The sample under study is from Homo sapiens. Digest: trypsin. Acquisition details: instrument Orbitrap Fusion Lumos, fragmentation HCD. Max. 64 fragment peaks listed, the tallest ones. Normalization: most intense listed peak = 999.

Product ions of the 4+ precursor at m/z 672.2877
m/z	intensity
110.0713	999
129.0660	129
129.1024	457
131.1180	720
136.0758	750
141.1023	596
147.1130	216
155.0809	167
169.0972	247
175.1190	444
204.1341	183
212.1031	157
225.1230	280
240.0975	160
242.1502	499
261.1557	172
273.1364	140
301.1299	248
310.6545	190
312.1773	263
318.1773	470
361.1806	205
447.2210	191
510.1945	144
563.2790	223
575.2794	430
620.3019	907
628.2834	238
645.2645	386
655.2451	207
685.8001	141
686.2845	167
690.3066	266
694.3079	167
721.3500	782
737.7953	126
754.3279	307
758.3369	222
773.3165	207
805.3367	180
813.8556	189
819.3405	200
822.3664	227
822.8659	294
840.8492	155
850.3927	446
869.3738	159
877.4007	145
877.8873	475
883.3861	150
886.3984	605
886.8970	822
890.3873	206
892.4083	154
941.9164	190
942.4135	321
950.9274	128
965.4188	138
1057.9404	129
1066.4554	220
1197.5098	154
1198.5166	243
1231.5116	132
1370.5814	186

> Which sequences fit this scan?
APGGGGSASDSTYAHGN(+0.98)GYQETGGGHHR, probability 90%

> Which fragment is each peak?
mz,ion
110.0713,immonium H
136.0758,immonium Y
141.1023,a2
155.0809,int(PG)
169.0972,b2
175.1190,y1
212.1031,int(PGG)
225.1230,y3^2
310.6545,y6^2
312.1773,y2
361.1806,y7^2
563.2790,y5
620.3019,y6
685.8001,y13^2
721.3500,y7
754.3279,y14^2
773.3165,b18^2
850.3927,y8
965.4188,y18^2
1057.9404,y20-NH3^2
1066.4554,y20^2
1198.5166,y11
1370.5814,y13

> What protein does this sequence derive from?
E3 ubiquitin-protein ligase ZNRF1 (ZNRF1, Q8ND25), residues 85 to 112.

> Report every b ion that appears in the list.
b2 and b18.

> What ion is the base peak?
That peak, m/z 110.0713, is immonium H: the immonium ion of histidine.